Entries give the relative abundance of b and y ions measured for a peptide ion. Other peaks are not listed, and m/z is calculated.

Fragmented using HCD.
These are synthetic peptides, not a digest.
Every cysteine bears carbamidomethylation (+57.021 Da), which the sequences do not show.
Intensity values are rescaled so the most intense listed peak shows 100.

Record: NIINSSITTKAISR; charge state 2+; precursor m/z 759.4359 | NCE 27
(645.872, 100) (y12^2+)
(1177.654, 86) (y11)
(228.134, 81) (b2)
(1290.738, 45) (y12)
(1063.611, 36) (y10)
(341.218, 32) (b3)
(776.462, 32) (y7)
(976.579, 27) (y9)
(589.330, 26) (y11^2+)
(889.547, 15) (y8)
(446.272, 13) (y4)
(175.119, 12) (y1)
(675.415, 12) (y6)
(702.414, 10) (y13^2+)
(262.151, 9) (y2)
(742.409, 8) (b7)
(455.261, 7) (b4)
(532.309, 6) (y10^2+)
(375.235, 5) (y3)
(542.293, 4) (b5)
(574.367, 4) (y5)
(1256.721, 3) (b12)

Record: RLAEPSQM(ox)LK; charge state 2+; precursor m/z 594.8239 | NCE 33
(470.272, 100) (b4)
(782.416, 90) (b7)
(147.113, 55) (y1)
(654.357, 38) (b6)
(260.197, 37) (y2)
(929.451, 34) (b8)
(465.229, 26) (b8^2+)
(719.376, 16) (y6)
(407.232, 13) (y3)
(1042.535, 11) (b9)
(341.230, 10) (b3)
(391.711, 10) (b7^2+)
(327.682, 9) (b6^2+)
(848.418, 7) (y7)
(567.325, 6) (b5)
(284.166, 4) (b5^2+)
(270.192, 4) (b2)
(424.713, 3) (y7^2+)
(622.323, 3) (y5)
(1032.539, 3) (y9)
(919.455, 2) (y8)
(521.771, 1) (b9^2+)
(535.291, 1) (y4)

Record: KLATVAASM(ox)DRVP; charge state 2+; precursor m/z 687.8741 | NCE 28
(862.409, 100) (y8)
(630.342, 92) (b12^2+)
(1133.562, 59) (y11)
(791.372, 47) (y7)
(513.340, 41) (b5)
(1062.525, 39) (y10)
(720.334, 32) (y6)
(961.477, 31) (y9)
(313.223, 27) (b3)
(580.808, 24) (b11^2+)
(242.186, 23) (b2)
(584.377, 23) (b6)
(655.414, 21) (b7)
(371.240, 21) (y3)
(1246.646, 18) (y12)
(116.071, 14) (y1)
(414.271, 11) (b4)
(1004.508, 10) (b10)
(633.302, 8) (y5)
(486.267, 7) (y4)

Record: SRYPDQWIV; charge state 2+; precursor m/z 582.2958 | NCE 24
(933.421, 100) (b7)
(467.214, 59) (b7^2+)
(523.756, 41) (b8^2+)
(231.170, 19) (y2)
(1046.505, 14) (b8)
(417.250, 7) (y3)
(118.086, 5) (y1)
(619.283, 4) (b5)
(407.204, 3) (b3)
(374.175, 2) (b6^2+)
(244.140, 2) (b2)
(545.308, 2) (y4)
(757.388, 2) (y6)

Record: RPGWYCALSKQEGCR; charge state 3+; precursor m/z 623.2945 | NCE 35
(864.399, 100) (y7)
(649.272, 94) (y5)
(891.393, 60) (b7)
(521.214, 48) (y4)
(392.171, 42) (y3)
(777.367, 37) (y6)
(660.325, 36) (b5)
(977.483, 29) (y8)
(175.119, 27) (y1)
(820.356, 25) (b6)
(1004.477, 24) (b8)
(497.262, 19) (b4)
(446.200, 18) (b7^2+)
(1091.509, 18) (b9)
(410.682, 14) (b6^2+)
(389.187, 14) (y6^2+)
(847.382, 14) (b14^2+)
(432.703, 13) (y7^2+)
(1048.520, 13) (y9)
(254.161, 7) (b2)
(674.335, 7) (b11^2+)
(1219.604, 7) (b10)
(489.245, 6) (y8^2+)
(330.666, 5) (b5^2+)
(856.388, 5) (y14^2+)
(1208.551, 5) (y10)
(335.150, 3) (y2)
(502.742, 3) (b8^2+)
(738.856, 3) (b12^2+)
(524.764, 3) (y9^2+)
(546.258, 3) (b9^2+)
(604.779, 2) (y10^2+)
(686.311, 2) (y11^2+)

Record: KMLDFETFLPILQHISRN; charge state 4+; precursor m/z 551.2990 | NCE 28
(539.312, 100) (y9^2+)
(359.877, 15) (y9^3+)
(595.854, 15) (y10^2+)
(1012.481, 13) (b8)
(865.412, 8) (b7)
(626.337, 7) (y5)
(867.480, 6) (y7)
(764.365, 6) (b6)
(434.243, 6) (y7^2+)
(635.322, 5) (b5)
(669.388, 5) (y11^2+)
(719.912, 5) (y12^2+)
(754.395, 4) (y6)
(490.785, 4) (y8^2+)
(376.194, 4) (y3)
(489.278, 3) (y4)
(488.254, 3) (b4)
(1077.616, 2) (y9)
(397.572, 2) (y10^3+)
(433.210, 2) (b7^2+)
(133.061, 2) (y1)
(1125.565, 2) (b9)
(980.564, 1) (y8)
(373.227, 1) (b3)
(289.162, 1) (y2)
(313.672, 1) (y5^2+)

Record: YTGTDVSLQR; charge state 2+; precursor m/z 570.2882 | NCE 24
(875.458, 100) (y8)
(265.118, 47) (b2)
(503.294, 25) (y4)
(717.389, 20) (y6)
(976.506, 16) (y9)
(602.362, 14) (y5)
(488.757, 11) (y9^2+)
(818.437, 10) (y7)
(538.214, 6) (b5)
(416.262, 5) (y3)
(175.119, 4) (y1)
(303.178, 4) (y2)
(423.187, 4) (b4)
(637.283, 3) (b6)
(438.233, 3) (y8^2+)
(322.140, 2) (b3)
(409.722, 1) (y7^2+)
(965.457, 1) (b9)
(837.399, 1) (b8)

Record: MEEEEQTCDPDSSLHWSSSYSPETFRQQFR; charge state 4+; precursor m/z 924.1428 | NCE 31
(848.063, 100) (y21^3+)
(953.448, 85) (y15^2+)
(860.408, 85) (y14^2+)
(1271.591, 79) (y21^2+)
(261.090, 75) (b2)
(1021.977, 67) (y16^2+)
(390.133, 40) (b3)
(1165.551, 35) (y19^2+)
(816.892, 23) (y13^2+)
(973.431, 23) (y24^3+)
(777.370, 18) (y19^3+)
(519.176, 18) (b4)
(773.376, 15) (y12^2+)
(939.749, 15) (y23^3+)
(886.405, 14) (y22^3+)
(1078.519, 14) (y17^2+)
(491.764, 13) (y7^2+)
(681.654, 13) (y16^3+)
(604.812, 12) (y9^2+)
(175.119, 12) (y1)
(1122.035, 12) (y18^2+)
(648.328, 10) (y10^2+)
(729.860, 9) (y11^2+)
(1329.104, 8) (y22^2+)
(1459.644, 8) (y24^2+)
(648.218, 8) (b5)
(982.522, 6) (y7)
(815.712, 6) (y20^3+)
(1409.120, 6) (y23^2+)
(776.277, 4) (b6)
(578.305, 4) (y4)
(1223.065, 4) (y20^2+)
(877.324, 3) (b7)
(719.348, 3) (y17^3+)
(322.187, 3) (y2)
(748.359, 2) (y18^3+)
(1208.617, 2) (y9)

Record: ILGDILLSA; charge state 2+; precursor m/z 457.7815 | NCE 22
(177.087, 100) (y2)
(625.392, 64) (b6)
(738.476, 33) (b7)
(227.175, 25) (b2)
(512.308, 20) (b5)

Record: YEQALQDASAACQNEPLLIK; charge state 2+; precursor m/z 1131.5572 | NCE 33
(583.418, 100) (y5)
(421.172, 74) (b3)
(492.209, 60) (b4)
(293.113, 45) (b2)
(1114.593, 31) (y9)
(1343.699, 30) (y12)
(1185.630, 28) (y10)
(1529.763, 26) (y14)
(260.197, 22) (y2)
(1256.667, 22) (y11)
(1657.821, 20) (y15)
(605.293, 20) (b5)
(1414.736, 18) (y13)
(147.113, 16) (y1)
(373.281, 15) (y3)
(826.503, 13) (y7)
(712.460, 12) (y6)
(954.562, 8) (y8)
(1770.906, 7) (y16)
(733.352, 6) (b6)
(848.378, 6) (b7)

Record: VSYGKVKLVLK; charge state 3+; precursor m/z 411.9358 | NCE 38
(147.113, 100) (y1)
(260.197, 65) (y2)
(699.513, 31) (y6)
(600.444, 30) (y5)
(535.287, 30) (b5)
(472.349, 27) (y4)
(359.265, 26) (y3)
(442.818, 24) (y8^2+)
(884.629, 21) (y8)
(187.108, 18) (b2)
(524.350, 11) (y9^2+)
(567.866, 8) (y10^2+)
(875.535, 8) (b8)
(414.307, 6) (y7^2+)
(827.608, 5) (y7)
(634.356, 3) (b6)
(438.271, 2) (b8^2+)
(762.451, 1) (b7)
(407.193, 1) (b4)

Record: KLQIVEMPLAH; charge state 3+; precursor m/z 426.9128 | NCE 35
(156.077, 100) (y1)
(437.251, 82) (y4)
(227.114, 68) (y2)
(483.329, 52) (b4)
(219.129, 35) (y4^2+)
(370.245, 23) (b3)
(711.440, 21) (b6)
(340.198, 19) (y3)
(582.397, 17) (b5)
(568.291, 11) (y5)
(697.334, 7) (y6)
(242.186, 4) (b2)
(349.171, 2) (y6^2+)
(284.649, 1) (y5^2+)
(291.702, 1) (b5^2+)
(842.480, 1) (b7)
(796.402, 1) (y7)
(185.626, 1) (b3^2+)

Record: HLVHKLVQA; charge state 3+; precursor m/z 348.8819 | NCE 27
(364.732, 100) (b6^2+)
(308.190, 79) (b5^2+)
(414.266, 58) (b7^2+)
(251.150, 57) (b2)
(487.278, 47) (b4)
(350.219, 40) (b3)
(244.142, 24) (b4^2+)
(615.373, 12) (b5)
(728.457, 7) (b6)
(218.114, 6) (y2)
(558.361, 4) (y5)
(348.214, 3) (y6^2+)